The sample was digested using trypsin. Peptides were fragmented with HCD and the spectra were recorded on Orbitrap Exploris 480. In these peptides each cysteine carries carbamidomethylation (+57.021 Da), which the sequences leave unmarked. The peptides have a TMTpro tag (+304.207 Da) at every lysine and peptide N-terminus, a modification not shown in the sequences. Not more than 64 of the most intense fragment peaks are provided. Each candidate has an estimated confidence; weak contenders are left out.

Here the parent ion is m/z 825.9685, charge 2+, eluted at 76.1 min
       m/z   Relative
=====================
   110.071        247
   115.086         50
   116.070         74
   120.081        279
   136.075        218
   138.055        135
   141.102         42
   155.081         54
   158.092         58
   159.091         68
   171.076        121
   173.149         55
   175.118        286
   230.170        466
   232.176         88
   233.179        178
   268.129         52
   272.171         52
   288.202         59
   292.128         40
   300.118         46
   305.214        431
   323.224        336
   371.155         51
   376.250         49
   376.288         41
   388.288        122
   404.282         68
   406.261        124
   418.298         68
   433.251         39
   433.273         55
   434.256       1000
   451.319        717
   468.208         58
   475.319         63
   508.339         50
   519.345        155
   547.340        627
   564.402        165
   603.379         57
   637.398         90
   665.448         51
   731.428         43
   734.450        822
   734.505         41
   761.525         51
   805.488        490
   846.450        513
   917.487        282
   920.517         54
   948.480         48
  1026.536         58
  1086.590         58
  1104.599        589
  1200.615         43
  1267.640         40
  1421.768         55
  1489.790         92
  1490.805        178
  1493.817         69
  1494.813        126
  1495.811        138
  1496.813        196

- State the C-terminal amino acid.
  Lysine, symbol K.

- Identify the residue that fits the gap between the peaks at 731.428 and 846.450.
  The spacing of 115.022 matches aspartate (D), whose residue mass is 115.027.

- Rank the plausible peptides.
  EIPSDAPWK, probability 99%

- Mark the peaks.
  451.319 y1
637.398 y2
734.450 y3
805.488 y4
920.517 y5
1104.599 y7
434.256 b1
547.340 b2
731.428 b4
846.450 b5
917.487 b6
1200.615 b8
1086.590 y7-H2O
406.261 a1
519.345 a2
300.118 PSD internal
371.155 PSDA internal
468.208 PSDAP internal
159.091 imm W
305.214 intact tag